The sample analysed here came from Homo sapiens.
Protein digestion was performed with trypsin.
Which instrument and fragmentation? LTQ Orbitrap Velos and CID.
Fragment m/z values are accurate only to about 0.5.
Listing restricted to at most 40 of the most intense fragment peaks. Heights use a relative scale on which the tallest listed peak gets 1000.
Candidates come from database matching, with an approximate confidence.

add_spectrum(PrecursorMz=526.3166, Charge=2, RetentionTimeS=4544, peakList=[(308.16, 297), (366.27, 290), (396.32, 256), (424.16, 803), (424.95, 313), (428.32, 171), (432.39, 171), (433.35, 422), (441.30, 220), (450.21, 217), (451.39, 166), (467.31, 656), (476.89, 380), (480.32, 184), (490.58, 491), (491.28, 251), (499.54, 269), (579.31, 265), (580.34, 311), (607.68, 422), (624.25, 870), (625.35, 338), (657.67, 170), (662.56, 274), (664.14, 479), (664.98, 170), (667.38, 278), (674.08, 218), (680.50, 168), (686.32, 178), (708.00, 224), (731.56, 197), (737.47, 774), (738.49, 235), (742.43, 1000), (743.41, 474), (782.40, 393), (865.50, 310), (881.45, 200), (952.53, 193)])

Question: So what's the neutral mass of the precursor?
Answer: That works out to 1050.619 Da: (m/z − 1.00728) × 2.

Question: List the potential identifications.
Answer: {"VSQLDIQIK[Label:13C(6)15N(2)]": "99%"}

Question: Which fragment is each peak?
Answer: 396.32 -> y3 | 428.32 -> b4 | 433.35 -> y7++ | 476.89 -> y8++ | 624.25 -> y5 | 625.35 -> y5 isotope | 737.47 -> y6 | 738.49 -> y6 isotope | 865.50 -> y7 | 952.53 -> y8

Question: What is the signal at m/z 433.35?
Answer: m/z 433.35 is labelled y7++, which refers to the last 7 residues (QLDIQIK), charge 2+.

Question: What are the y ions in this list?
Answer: y3, y5, y6, y7 and y8.

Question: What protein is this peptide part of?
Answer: Early endosome antigen 1 (EEA1, Q15075), residues 637 to 645.